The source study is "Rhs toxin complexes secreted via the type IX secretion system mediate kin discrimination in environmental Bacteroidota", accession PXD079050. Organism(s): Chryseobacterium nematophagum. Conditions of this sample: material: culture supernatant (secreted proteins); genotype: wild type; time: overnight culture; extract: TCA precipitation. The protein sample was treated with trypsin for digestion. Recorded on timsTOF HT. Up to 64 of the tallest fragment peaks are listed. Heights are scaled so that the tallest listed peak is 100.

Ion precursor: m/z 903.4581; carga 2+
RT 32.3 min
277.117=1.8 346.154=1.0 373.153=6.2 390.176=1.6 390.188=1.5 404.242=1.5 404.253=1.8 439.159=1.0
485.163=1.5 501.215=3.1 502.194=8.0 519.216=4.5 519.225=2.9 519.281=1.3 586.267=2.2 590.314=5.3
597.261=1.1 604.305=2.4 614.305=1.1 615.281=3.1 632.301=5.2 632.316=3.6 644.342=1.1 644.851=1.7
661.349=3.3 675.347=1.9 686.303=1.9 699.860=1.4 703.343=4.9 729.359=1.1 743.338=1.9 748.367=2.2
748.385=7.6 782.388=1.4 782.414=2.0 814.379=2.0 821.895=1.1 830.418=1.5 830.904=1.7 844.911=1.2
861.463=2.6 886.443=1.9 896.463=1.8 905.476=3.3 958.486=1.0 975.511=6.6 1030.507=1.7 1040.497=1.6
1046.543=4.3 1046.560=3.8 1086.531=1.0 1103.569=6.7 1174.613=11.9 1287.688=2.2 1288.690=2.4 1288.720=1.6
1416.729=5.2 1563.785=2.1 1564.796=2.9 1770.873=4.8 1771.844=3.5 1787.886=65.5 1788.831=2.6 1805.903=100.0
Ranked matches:
- QNFEIAGANLSAADKEK | 0.99
Modifications: none | Molecular formula: C77H124N22O28 | Calculated monoisotopic mass: 1804.8955 Da | Mass error: +3.4 ppm | Bond coverage: 14 of 16 | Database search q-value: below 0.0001 | Protein: Dipeptidyl carboxypeptidase (D1632_05040, A0A3M7LCQ5) | Location: 172-188 | Organism: Chryseobacterium nematophagum | Residues whose order the peaks leave open: Q1-N2, K15-E16
Peak identities:
| m/z | ion |
|---|---|
| 1805.903 | prec |
| 1174.613 | y(12) |
| 502.194 | b(4)-NH3 |
| 748.385 | y(7) |
| 1103.569 | y(11) |
| 975.511 | y(9) |
| 373.153 | b(3)-NH3 |
| 590.314 | y(5) |
| 632.301 | b(5) |
| 1416.729 | y(14) |
| 703.343 | b(6) |
| 519.216 | b(4) |
| 1046.543 | y(10) |
| 661.349 | y(6) |
| 501.215 | b(4)-H2O |
| 615.281 | b(5)-NH3 |
| 1564.796 | y(15) 13C |
| 861.463 | y(8) |
| 1288.690 | y(13) 13C |
| 604.305 | a(5) |
| 1287.688 | y(13) |
| 1563.785 | y(15) |
| 782.414 | y(15)(2+) |
| 814.379 | b(8)-NH3 |
| 686.303 | b(6)-NH3 |
| 675.347 | a(6) |
| 743.338 | b(7)-NH3 |
| 404.253 | y(3) |
| 830.904 | y(16)-NH3(2+) |
| 390.176 | b(3) |
| 1040.497 | b(10)-H2O |
| 830.418 | b(16)(2+) |
| 699.860 | y(14)-H2O(2+) |
| 519.281 | y(4) |
| 614.305 | b(5)-H2O |
| 644.342 | y(13)(2+) |
| 821.895 | b(16)-NH3(2+) |
| 958.486 | y(9)-NH3 |
| 1086.531 | y(11)-NH3 |